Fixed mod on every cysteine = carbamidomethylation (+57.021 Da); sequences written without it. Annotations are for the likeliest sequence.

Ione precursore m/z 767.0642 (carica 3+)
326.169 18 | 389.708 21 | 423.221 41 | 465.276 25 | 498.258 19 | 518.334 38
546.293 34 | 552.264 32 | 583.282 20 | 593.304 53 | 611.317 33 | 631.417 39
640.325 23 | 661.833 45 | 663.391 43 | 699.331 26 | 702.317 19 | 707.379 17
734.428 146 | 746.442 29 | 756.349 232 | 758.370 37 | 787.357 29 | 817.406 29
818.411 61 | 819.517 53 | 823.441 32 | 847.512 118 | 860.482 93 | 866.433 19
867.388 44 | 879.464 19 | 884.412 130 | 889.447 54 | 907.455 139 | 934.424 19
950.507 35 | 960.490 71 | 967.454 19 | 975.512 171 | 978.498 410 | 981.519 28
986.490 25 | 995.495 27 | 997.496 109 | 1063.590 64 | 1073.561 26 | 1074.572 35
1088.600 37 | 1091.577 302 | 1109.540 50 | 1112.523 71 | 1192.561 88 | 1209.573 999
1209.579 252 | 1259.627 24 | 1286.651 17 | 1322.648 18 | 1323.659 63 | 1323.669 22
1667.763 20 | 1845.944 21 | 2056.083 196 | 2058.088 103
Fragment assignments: y3 +FEK (423.221), y4 +E (552.264), y5 +F (699.331), y6 +G (756.349), y7 +Q (884.412), y8 +L (997.496), y9 +D (1112.523), y10 +P (1209.579), y11 +L (1322.648), y11 2+ (661.833), y16 (1845.944), y18 +PI (2056.083), b6 (707.379), y7-NH3 (867.388), b5-NH3 (593.304), b7-NH3 (818.411), b8-NH3 (889.447), b9-NH3 (960.490), b10-NH3 (1073.561), internal LPD (326.169), internal PIRPQA (663.391), b10-NH3 isotope (1074.572)
Best match: ENPIRPQAALPDLQGFEFEK
Reliability: 0.98
PTMs: none
Intensity explained: 31%
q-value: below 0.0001
Residues the ladder does not order: E1-N2, P3-I4, R5-P6, Q7-A9, F18-K20

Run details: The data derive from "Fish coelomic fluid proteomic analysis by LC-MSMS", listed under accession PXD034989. The proteins had been digested by trypsin. The mass spectrometer was timsTOF Pro.